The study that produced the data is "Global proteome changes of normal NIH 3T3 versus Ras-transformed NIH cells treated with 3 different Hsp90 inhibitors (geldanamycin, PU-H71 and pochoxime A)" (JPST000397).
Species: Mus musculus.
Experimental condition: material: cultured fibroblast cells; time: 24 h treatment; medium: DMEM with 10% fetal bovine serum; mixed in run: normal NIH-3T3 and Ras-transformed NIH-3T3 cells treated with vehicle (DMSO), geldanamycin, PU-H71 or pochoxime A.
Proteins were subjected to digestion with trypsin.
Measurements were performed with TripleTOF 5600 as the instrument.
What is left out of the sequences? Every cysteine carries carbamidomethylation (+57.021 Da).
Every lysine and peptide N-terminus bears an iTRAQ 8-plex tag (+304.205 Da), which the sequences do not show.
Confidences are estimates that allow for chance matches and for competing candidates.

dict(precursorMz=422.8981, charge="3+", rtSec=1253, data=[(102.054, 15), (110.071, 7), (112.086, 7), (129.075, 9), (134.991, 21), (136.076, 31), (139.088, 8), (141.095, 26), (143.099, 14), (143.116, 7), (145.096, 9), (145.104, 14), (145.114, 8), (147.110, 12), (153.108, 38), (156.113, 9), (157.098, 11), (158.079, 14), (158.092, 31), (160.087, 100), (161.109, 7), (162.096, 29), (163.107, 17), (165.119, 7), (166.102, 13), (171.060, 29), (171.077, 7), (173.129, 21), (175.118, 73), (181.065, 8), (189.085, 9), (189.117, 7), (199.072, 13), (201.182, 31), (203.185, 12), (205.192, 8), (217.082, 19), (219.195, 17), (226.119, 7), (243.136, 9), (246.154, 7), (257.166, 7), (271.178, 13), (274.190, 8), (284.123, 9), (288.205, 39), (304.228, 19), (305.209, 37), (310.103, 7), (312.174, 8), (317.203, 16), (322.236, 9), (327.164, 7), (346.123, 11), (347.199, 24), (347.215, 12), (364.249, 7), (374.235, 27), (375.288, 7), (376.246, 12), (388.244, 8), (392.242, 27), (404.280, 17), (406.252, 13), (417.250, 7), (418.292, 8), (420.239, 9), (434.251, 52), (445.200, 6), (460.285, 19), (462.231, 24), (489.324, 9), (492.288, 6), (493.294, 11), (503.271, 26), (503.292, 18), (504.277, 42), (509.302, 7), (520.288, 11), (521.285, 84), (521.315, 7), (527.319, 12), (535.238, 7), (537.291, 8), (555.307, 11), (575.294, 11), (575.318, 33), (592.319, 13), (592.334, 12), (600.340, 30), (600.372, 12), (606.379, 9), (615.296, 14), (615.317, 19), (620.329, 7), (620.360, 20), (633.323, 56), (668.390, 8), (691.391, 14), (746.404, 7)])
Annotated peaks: 102.054 = immonium E, 112.086 = immonium R-NH3, 158.092 = y1-NH3, 175.118 = y1, 271.178 = y2-NH3, 288.205 = y2, 346.123 = internal ESE, 406.252 = a1, 417.250 = y3, 434.251 = b1, 493.294 = a2, 503.271 = b2-H2O, 504.277 = y4, 521.285 = b2, 606.379 = a3, 615.317 = y5-H2O, 633.323 = y5, 746.404 = y6
Sequence: ESIESEIR
Estimated confidence: almost certain, 99%
Modifications: only the fixed ones; Elemental formula: C46[13C]7H91N14[15N]O20; Error: -3.6 ppm; Explained intensity: 30%; Protein: Transitional endoplasmic reticulum ATPase (Vcp, Q01853); Taxon: Mus musculus